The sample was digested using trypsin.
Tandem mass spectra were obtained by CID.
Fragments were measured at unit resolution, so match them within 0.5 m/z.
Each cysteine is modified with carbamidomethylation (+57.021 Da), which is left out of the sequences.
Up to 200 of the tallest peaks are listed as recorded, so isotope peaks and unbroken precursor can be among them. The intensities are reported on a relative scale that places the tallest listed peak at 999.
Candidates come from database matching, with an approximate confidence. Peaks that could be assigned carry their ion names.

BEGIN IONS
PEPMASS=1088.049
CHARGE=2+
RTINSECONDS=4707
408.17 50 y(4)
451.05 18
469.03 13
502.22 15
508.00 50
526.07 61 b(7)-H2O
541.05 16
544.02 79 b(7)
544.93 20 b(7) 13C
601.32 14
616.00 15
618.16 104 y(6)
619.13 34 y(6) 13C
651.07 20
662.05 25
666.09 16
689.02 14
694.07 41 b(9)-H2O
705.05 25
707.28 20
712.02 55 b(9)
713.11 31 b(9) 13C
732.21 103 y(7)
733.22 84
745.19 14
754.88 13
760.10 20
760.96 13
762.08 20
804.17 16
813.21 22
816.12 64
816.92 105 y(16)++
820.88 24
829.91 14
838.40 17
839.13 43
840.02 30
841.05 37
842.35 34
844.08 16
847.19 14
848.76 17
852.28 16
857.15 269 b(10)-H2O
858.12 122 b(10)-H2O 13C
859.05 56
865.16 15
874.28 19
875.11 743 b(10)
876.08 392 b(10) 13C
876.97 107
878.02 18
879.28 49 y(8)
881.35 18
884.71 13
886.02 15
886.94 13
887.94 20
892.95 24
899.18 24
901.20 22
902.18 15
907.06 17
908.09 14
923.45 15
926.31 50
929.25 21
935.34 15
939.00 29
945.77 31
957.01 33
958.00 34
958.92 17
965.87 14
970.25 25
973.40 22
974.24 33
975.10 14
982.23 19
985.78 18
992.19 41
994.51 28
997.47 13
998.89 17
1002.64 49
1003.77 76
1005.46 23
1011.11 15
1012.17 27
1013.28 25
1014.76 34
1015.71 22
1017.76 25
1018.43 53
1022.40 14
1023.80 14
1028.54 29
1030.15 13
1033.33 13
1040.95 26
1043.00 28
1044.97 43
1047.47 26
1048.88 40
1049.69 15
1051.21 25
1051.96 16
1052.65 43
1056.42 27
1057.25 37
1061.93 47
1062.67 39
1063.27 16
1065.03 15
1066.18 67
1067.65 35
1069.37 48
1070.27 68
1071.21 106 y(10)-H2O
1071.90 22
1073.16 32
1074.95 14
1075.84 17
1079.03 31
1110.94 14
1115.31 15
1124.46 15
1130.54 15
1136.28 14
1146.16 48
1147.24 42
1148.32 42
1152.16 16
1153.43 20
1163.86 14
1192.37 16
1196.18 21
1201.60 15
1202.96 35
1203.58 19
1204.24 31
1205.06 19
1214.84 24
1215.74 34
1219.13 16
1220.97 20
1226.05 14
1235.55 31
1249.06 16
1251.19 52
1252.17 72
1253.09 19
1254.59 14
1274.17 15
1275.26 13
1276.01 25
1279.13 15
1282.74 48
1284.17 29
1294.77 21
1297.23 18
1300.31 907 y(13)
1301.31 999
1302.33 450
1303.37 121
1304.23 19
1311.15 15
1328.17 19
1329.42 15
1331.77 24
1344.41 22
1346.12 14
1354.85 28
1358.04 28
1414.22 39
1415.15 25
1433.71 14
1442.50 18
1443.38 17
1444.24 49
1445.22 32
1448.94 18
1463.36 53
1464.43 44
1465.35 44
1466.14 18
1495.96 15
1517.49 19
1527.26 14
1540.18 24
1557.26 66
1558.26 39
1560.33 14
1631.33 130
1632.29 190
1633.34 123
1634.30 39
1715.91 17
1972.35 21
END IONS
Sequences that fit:
- GLGGSGDPAYPGGPLFNPLGFGK 99%
Modified residues: none
Bonds covered: 7 of 22
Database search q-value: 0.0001
Neutral mass: 2174.083 Da
Stretches of unproven order: G1-D7, P8-A9, P11-L15, P18-L19, G20-K23